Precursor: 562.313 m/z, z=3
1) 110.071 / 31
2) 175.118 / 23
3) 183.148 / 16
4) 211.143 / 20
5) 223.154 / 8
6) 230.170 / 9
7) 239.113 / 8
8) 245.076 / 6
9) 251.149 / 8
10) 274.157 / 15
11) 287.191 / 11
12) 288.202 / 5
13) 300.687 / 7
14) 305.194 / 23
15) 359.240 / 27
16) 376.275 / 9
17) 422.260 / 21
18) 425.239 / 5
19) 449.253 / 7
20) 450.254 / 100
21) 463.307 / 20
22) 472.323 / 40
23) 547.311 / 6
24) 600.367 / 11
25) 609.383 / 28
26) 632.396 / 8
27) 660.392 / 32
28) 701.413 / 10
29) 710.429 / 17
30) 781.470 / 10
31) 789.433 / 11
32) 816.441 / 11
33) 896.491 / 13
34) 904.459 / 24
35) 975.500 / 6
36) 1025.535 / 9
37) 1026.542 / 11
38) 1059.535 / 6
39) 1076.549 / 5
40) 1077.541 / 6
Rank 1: [TMT6plex]-GYPLEDATHIALR
Posterior probability: 99%
Also possible: none in contention
Molecular formula: C73[13C]4H122N19[15N]O22 | Theoretical neutral mass: 1683.9147 Da | Intensity explained: 83% | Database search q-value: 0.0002 | Order not shown by the fragments: none
Matched peaks:
110.071  imm. H
175.118  y1
183.148  internal PL-CO
211.143  internal PL
223.154  internal HI-CO
230.170  whole tag
239.113  internal TH
245.076  internal ED
251.149  internal HI
287.191  b1
288.202  y2
305.194  y5++
359.240  y3
422.260  a2
450.254  b2
472.323  y4
547.311  b3
609.383  y5
632.396  a4
660.392  b4
710.429  y6
781.470  y7
789.433  b5
896.491  y8
904.459  b6
975.500  b7
1025.535  y9
1026.542  y9 iso1
1076.549  b8

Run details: Organisms in this study: Homo sapiens and Mus musculus. Conditions of this sample: method: TMT isobaric labelling, high pH reversed-phase fractionation, nanoLC-MS/MS DDA; fraction: fraction 10. Digestion: trypsin. Fragmentation technique: HCD.